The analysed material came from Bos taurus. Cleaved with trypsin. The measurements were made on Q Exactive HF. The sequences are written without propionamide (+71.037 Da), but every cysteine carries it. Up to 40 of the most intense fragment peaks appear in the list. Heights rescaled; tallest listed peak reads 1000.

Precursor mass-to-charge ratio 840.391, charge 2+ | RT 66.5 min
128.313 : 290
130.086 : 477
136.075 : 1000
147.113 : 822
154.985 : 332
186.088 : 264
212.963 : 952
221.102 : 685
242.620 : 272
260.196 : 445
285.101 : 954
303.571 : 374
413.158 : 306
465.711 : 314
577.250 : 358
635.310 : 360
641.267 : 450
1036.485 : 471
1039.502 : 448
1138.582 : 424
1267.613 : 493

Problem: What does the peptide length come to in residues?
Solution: Residue count: 13.

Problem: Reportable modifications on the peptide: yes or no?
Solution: Affirmative: oxidation on M1.

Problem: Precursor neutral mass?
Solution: Neutral mass = 2 × (m/z − 1.00728) = 1678.767 Da.

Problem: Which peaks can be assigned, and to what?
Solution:
147.113,y1
260.196,y2
635.310,y5
1039.502,y8
1138.582,y9
1267.613,y10
285.101,b2
413.158,b3
641.267,b5
130.086,y1-NH3
221.102,b2-CH4SO
136.075,Y immonium

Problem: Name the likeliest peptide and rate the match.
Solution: M(+15.99)HQEVYQIMDEIK
Confidence in the match: 90%
Other possibilities: MH(+15.99)QEVYQIMDEIK (5%)
Positional isomers that this scan does not fully resolve.

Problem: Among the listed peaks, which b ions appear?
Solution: b2, b3 and b5.

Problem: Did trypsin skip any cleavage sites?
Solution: It has none.